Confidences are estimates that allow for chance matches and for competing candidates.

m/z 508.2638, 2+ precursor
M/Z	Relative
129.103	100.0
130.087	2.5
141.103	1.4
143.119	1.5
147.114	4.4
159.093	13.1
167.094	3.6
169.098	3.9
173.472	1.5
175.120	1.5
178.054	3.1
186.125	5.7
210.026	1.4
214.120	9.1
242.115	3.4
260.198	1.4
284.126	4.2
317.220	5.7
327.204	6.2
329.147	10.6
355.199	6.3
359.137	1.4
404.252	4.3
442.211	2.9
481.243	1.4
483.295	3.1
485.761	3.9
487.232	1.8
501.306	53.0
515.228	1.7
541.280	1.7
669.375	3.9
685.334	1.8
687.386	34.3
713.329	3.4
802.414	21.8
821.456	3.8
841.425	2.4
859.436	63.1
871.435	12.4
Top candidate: [+57.0215]-VGDWPSGIK (highly likely, 85%)
Monoisotopic mass: 1014.5134 Da
Precursor mass error: -0.4 ppm
Cleavages seen: 8 of 8
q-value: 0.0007
Measured neutral mass: 1014.513 Da
Order not shown by the fragments: none
Fragment annotation: 129.103 = a1 | 859.436 = y8 | 501.306 = y5 | 687.386 = y6 | 802.414 = y7 | 159.093 = imm(W) | 329.147 = b3 | 214.120 = b2 | 355.199 = internal PSGI | 317.220 = y3 | 186.125 = a2 | 147.114 = y1 | 404.252 = y4 | 669.375 = y6-H2O | 242.115 = internal PSG | 483.295 = y5-H2O | 130.087 = y1-NH3 | 841.425 = y8-H2O | 487.232 = a4 | 515.228 = b4 | 359.137 = internal GDW | 260.198 = y2

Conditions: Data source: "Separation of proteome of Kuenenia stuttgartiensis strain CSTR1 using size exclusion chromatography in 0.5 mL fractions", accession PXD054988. This sample is of Candidatus Kuenenia stuttgartensis origin. Digestion was done with trypsin. Instrument and fragmentation method: Orbitrap Fusion, HCD.